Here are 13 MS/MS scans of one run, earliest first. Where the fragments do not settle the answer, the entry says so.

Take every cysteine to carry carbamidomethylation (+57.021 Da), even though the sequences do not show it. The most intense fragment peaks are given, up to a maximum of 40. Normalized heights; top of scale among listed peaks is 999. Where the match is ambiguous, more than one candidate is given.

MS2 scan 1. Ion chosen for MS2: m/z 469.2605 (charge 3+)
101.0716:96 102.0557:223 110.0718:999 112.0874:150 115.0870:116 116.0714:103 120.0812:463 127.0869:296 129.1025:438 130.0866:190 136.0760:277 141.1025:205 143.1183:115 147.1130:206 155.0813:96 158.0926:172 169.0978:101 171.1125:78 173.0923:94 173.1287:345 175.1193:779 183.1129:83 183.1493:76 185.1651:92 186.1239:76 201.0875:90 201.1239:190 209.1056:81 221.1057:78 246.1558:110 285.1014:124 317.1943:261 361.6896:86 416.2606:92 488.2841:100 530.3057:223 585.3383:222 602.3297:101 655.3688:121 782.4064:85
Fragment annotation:
y1+	175.1193
y4+	488.2841
y5+	585.3383
b2+	169.0978
b6++	361.6896
y1-NH3+	158.0926
a2+	141.1025
imm E	102.0557
imm H	110.0718
imm R-NH3	112.0874
imm Y	136.0760
Candidate: PAHRPYVPLAER, 0.80; alternatively none of these, 0.20

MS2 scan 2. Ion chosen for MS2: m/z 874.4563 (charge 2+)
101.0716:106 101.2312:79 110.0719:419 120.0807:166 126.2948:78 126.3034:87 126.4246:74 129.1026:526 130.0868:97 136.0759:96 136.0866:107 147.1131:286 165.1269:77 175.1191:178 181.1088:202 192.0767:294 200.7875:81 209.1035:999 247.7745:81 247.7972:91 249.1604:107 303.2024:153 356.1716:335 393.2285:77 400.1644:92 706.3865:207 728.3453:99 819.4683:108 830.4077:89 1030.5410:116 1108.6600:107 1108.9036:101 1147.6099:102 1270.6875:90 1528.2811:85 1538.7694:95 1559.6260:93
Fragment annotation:
y1+	147.1131
y3+	303.2024
y6+	706.3865
y7+	819.4683
y10+	1147.6099
b2+	209.1035
b3+	356.1716
b6+	728.3453
y1-H2O+	129.1026
y1-NH3+	130.0868
a2+	181.1088
int(HFD)	400.1644
imm Q	101.0716
imm H	110.0719
imm F	120.0807
Candidate: AHFDKEQALFQQGVK as its M+2 isotope, 0.99
Chemical formula: C79H120N22O23 | Intensity explained: 63% | Backbone bonds with an ion: 8 of 14 | Protein's organism: Bordetella bronchiseptica

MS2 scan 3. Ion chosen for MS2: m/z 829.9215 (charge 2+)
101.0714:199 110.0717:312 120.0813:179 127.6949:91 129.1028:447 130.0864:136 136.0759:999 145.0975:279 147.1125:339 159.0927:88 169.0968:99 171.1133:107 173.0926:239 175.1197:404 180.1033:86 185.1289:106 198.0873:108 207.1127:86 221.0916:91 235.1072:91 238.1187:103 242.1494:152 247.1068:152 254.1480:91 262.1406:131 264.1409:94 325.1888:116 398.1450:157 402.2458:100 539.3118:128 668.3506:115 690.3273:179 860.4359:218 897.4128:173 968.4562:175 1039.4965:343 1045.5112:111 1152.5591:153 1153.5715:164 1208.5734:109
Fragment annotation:
y1+	175.1197
y4+	402.2458
y5+	539.3118
y6+	668.3506
y8+	897.4128
y9+	968.4562
y10+	1039.4965
y11+	1152.5591
b3+	242.1494
b4-H2O+	325.1888
a2+	101.0714
int(GL)	171.1133
int(LA)	185.1289
imm H	110.0717
imm Y	136.0759
y11+ iso1	1153.5715
Candidate: AGLTYLAANDEHGVAR as its M+1 isotope, 0.99
Chemical formula: C71H112N22O24 | Intensity explained: 50% | Backbone bonds with an ion: 9 of 15 | Protein's organism: Bordetella bronchiseptica

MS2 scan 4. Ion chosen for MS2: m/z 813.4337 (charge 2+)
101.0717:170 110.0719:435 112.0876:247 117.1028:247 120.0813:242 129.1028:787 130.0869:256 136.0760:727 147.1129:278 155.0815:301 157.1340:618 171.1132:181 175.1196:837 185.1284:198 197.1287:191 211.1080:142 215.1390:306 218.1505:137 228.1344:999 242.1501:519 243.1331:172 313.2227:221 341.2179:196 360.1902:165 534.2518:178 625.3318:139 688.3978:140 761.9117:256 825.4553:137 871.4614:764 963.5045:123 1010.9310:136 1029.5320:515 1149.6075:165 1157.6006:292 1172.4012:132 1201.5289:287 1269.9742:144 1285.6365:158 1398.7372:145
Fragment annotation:
y1+	175.1196
y8+	871.4614
y10+	1029.5320
y11+	1157.6006
y12+	1285.6365
y13+	1398.7372
b2+	228.1344
b3+	341.2179
b2-NH3+	211.1080
a3+	313.2227
imm Q	101.0717
imm R-NH3	112.0876
Candidate: VQIQQGTPAQQ[Deamidated]LGTR, 0.45; alternatively VQIQQGTPAQ[Deamidated]QLGTR, 0.40; alternatively none of these, 0.15
Localization is not certain.
Protein's organism: Bordetella bronchiseptica

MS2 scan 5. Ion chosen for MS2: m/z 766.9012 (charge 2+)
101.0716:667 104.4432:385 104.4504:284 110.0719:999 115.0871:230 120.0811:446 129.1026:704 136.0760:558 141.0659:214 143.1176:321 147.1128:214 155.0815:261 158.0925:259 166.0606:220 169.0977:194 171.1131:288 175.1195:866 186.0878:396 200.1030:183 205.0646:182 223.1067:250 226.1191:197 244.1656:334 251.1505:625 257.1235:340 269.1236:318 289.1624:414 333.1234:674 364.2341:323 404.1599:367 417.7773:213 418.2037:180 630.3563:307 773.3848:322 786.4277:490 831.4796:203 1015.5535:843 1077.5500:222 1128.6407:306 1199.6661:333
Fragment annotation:
y1+	175.1195
y2+	289.1624
y3+	418.2037
y5+	630.3563
y9+	1015.5535
y10+	1128.6407
y11+	1199.6661
b2+	205.0646
b3+	333.1234
b4+	404.1599
y1-NH3+	158.0925
b2-CH4SO+	141.0659
b3-CH4SO+	269.1236
int(GQA)	257.1235
imm Q	101.0716
Candidate: M[Oxidation]GQALGQTVIVENR as its M+1 isotope, 0.99
Chemical formula: C63H110N20O22S | Intensity explained: 41% | Backbone bonds with an ion: 8 of 13 | Protein's organism: Bordetella bronchiseptica

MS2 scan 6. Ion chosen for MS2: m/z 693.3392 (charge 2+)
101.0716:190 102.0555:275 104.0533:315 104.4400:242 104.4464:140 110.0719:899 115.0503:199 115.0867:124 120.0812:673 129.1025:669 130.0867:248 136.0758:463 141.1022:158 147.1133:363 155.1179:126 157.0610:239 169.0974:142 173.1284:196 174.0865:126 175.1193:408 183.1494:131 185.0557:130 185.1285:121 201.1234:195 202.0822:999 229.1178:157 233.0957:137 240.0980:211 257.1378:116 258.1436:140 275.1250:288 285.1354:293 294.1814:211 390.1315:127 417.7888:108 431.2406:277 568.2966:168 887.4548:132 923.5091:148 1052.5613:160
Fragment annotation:
y1+	147.1133
y2+	294.1814
y3+	431.2406
y4+	568.2966
y7+	923.5091
y8+	1052.5613
b2+	202.0822
y1-H2O+	129.1025
y1-NH3+	130.0867
b2-NH3+	185.0557
a2+	174.0865
int(HF-CO)	257.1378
int(HH)	275.1250
int(HF)	285.1354
int(MEE)	390.1315
imm E	102.0555
imm M	104.0533
imm H	110.0719
imm F	120.0812
Candidate: SNMEELIHHFK as its M+1 isotope, 0.99
Chemical formula: C61H93N17O18S | Intensity explained: 62% | Backbone bonds with an ion: 7 of 10 | Protein's organism: Bordetella bronchiseptica

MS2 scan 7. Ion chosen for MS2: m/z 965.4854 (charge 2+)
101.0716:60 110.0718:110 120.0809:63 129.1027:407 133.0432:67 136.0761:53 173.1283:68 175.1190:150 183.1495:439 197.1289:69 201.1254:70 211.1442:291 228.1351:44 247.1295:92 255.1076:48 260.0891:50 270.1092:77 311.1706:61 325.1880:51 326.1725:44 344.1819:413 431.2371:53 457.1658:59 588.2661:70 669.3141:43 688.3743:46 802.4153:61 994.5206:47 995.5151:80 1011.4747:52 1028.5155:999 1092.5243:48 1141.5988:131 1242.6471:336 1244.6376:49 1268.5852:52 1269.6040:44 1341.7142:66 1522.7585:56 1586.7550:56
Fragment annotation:
y1+	175.1190
y4+	431.2371
y7+	688.3743
y8+	802.4153
y10+	1028.5155
y11+	1141.5988
y12+	1242.6471
y13+	1341.7142
b2+	201.1254
b6+	588.2661
a2+	173.1283
int(IP-CO)	183.1495
int(IP)	211.1442
int(QV)	228.1351
int(SDG)	260.0891
imm Q	101.0716
Candidate: LSDGSQVTIPENGTVAANR as its M+1 isotope, 0.99
Chemical formula: C79H133N25O31 | Intensity explained: 58% | Backbone bonds with an ion: 9 of 18 | Protein's organism: Bordetella bronchiseptica

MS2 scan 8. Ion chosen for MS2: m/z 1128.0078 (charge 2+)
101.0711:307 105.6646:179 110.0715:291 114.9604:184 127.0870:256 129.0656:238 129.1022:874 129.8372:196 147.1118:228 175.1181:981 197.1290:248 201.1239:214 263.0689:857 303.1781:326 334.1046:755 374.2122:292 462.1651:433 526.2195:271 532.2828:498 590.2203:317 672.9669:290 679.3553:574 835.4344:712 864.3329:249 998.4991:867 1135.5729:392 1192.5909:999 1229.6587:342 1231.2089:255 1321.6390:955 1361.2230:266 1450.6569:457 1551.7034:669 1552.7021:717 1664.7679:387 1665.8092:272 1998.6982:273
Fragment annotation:
y1+	175.1181
y3+	303.1781
y4+	374.2122
y6+	532.2828
y7+	679.3553
y9+	835.4344
y10+	998.4991
y11+	1135.5729
y12+	1192.5909
y13+	1321.6390
y14+	1450.6569
y15+	1551.7034
b2+	263.0689
b3+	334.1046
b4+	462.1651
b5+	590.2203
b5-CH4SO+	526.2195
int(AG)	129.0656
imm Q	101.0711
imm H	110.0715
y15+ iso1	1552.7021
Candidate: M[Oxidation]DAQQLTEEGHYGVFGTAGAR as its M+1 isotope, 0.98
Chemical formula: C95H144N28O34S | Intensity explained: 72% | Backbone bonds with an ion: 16 of 20 | Protein's organism: Bordetella bronchiseptica

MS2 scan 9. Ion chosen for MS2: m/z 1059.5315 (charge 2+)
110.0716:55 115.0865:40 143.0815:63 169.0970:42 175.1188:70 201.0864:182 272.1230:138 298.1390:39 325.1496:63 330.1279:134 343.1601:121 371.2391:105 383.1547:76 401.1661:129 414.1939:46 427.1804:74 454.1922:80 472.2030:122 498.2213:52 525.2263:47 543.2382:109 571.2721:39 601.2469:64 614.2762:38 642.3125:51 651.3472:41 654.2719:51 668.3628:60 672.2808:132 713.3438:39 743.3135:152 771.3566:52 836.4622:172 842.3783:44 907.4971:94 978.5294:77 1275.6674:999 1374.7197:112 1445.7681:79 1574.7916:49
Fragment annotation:
y1+	175.1188
y3+	371.2391
y6+	668.3628
y8+	836.4622
y9+	907.4971
y10+	978.5294
y13+	1275.6674
y14+	1374.7197
y15+	1445.7681
y16+	1574.7916
b2+	201.0864
b3+	330.1279
b4+	401.1661
b5+	472.2030
b6+	543.2382
b7+	672.2808
b8+	743.3135
b9+	842.3783
y6-NH3+	651.3472
b4-H2O+	383.1547
b5-H2O+	454.1922
b6-H2O+	525.2263
b7-H2O+	654.2719
int(AA-CO)	115.0865
int(AA)	143.0815
int(PA)	169.0970
int(EAA)	272.1230
int(PAE)	298.1390
int(EAAA)	343.1601
Candidate: AEEAAAEAVPAEAAPAPAEPVR as its M+1 isotope, 0.99
Chemical formula: C91H145N25O33 | Intensity explained: 86% | Backbone bonds with an ion: 14 of 21 | Protein's organism: Bordetella bronchiseptica

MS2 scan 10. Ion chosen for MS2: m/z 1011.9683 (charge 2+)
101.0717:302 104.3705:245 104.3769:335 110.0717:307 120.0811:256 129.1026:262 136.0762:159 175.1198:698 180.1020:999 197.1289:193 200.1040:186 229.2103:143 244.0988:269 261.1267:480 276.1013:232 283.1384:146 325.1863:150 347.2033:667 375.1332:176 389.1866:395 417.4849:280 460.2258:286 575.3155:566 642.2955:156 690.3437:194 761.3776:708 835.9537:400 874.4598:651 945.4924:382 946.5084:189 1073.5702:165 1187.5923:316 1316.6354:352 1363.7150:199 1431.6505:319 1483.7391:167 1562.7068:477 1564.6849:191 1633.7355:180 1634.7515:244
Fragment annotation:
y1+	175.1198
y3+	347.2033
y5+	575.3155
y6+	690.3437
y7+	761.3776
y8+	874.4598
y9+	945.4924
y10+	1073.5702
y11+	1187.5923
y12+	1316.6354
y13+	1431.6505
y14+	1562.7068
y15+	1633.7355
b2+	261.1267
b3+	389.1866
b4+	460.2258
b2-CH4SO+	197.1289
b3-CH4SO+	325.1863
int(QA)	200.1040
int(M[Oxidation]Q)	276.1013
imm Q	101.0717
y15+ iso1	1634.7515
Candidate: LM[Oxidation]QAMDENQAIADLDTAR as its M+1 isotope, 0.99
Chemical formula: C81H136N24O32S2 | Intensity explained: 63% | Backbone bonds with an ion: 14 of 17 | Protein's organism: Bordetella bronchiseptica

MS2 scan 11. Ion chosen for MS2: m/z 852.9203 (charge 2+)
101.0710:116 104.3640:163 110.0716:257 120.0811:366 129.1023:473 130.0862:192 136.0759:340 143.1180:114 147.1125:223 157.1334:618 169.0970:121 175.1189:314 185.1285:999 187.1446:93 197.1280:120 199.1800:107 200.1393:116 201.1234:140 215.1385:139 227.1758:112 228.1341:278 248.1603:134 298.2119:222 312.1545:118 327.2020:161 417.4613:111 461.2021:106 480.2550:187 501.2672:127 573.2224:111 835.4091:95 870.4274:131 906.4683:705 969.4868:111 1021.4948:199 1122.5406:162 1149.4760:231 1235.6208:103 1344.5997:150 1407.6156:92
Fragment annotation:
y1+	147.1125
y2+	248.1603
y7+	835.4091
b5+	573.2224
b8+	870.4274
b9+	969.4868
b12+	1344.5997
y1-H2O+	129.1023
y1-NH3+	130.0862
imm Y	136.0759
Candidate: DRGEDALIVYD[Dehydrated]DLTK, 0.20; alternatively DRGEDALIVYDD[Dehydrated]LTK, 0.20; alternatively none of these, 0.60
Localization is not certain.

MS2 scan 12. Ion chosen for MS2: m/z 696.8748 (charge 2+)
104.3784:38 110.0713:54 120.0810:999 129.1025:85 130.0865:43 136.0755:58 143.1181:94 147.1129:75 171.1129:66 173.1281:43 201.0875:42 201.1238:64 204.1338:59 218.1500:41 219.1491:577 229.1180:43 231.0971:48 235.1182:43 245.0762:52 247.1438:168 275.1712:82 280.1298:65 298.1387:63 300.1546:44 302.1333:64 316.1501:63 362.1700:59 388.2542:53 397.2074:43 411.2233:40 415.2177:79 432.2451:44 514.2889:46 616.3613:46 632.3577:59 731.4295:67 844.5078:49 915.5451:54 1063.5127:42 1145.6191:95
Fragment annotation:
y1+	147.1129
y2+	204.1338
y3+	275.1712
y4+	388.2542
y6+	616.3613
b2+	247.1438
b3+	362.1700
y1-H2O+	129.1025
y1-NH3+	130.0865
a2+	219.1491
int(EA)	201.0875
int(EV-CO)	201.1238
int(EV)	229.1180
int(DE)	245.0762
int(EAT)	302.1333
int(EATI)	415.2177
imm F	120.0810
Candidate: FVDEATIEVIAGK as its M+1 isotope, 0.99
Chemical formula: C63H102N14O21 | Intensity explained: 67% | Backbone bonds with an ion: 7 of 12 | Protein's organism: Bordetella bronchiseptica

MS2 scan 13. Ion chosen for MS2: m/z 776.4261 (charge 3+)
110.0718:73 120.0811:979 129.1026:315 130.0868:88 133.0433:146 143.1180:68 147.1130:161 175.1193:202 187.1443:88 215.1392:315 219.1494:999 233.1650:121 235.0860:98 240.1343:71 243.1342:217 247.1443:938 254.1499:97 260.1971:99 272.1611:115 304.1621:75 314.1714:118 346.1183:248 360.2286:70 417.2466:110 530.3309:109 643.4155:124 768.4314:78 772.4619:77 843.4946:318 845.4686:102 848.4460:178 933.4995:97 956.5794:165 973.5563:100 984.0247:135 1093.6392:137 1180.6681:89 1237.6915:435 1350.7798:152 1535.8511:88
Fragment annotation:
y1+	175.1193
y2+	304.1621
y3+	417.2466
y4+	530.3309
y5+	643.4155
y6+	772.4619
y7+	843.4946
y8+	956.5794
y9+	1093.6392
y10+	1180.6681
y11+	1237.6915
y12+	1350.7798
y14+	1535.8511
y14++	768.4314
y17++	933.4995
y18++	984.0247
b2+	247.1443
b3+	360.2286
a2+	219.1494
int(IT-CO)	187.1443
int(IT)	215.1392
int(EL)	243.1342
int(ITG-H2O)	254.1499
int(ITG)	272.1611
int(IAE)	314.1714
int(CGQ)	346.1183
imm H	110.0718
imm F	120.0811
imm C(cam)	133.0433
Candidate: VFITGICGQIGSHIAELLLER as its M+1 isotope, 0.99
Chemical formula: C104H172N28O30S | Intensity explained: 83% | Backbone bonds with an ion: 16 of 20 | Protein's organism: Bordetella bronchiseptica

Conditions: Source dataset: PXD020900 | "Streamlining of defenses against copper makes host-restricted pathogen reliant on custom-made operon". The biological material was derived from Bordetella bronchiseptica. The proteins underwent trypsin digestion. Measured on Q Exactive.